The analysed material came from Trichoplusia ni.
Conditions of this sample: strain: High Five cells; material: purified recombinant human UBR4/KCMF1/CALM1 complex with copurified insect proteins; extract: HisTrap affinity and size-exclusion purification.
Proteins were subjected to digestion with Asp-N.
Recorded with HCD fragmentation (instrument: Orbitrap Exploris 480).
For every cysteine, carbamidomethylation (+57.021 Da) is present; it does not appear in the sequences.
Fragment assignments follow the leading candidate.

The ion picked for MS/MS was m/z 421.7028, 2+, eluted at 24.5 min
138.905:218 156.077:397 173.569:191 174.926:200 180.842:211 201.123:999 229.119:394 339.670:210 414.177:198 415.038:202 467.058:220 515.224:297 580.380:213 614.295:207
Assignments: 156.077 [y1], 201.123 [a2], 229.119 [b2], 414.177 [y4], 515.224 [y5], 614.295 [y6]
Top candidate: DLVTGSNH
ID confidence: near certain, 99%
Chemical formula: C34H55N11O14
Matched intensity: 60%
Bond coverage: 4 of 7
From protein: Zinc finger protein ubi-d4 isoform X3 (LOC113494282, A0A7E5VJA1)
Position in protein: 519-526
Organism: Trichoplusia ni
Precursor neutral mass: 841.391 Da
Order not fixed by the main ion series: D1-L2, G5-N7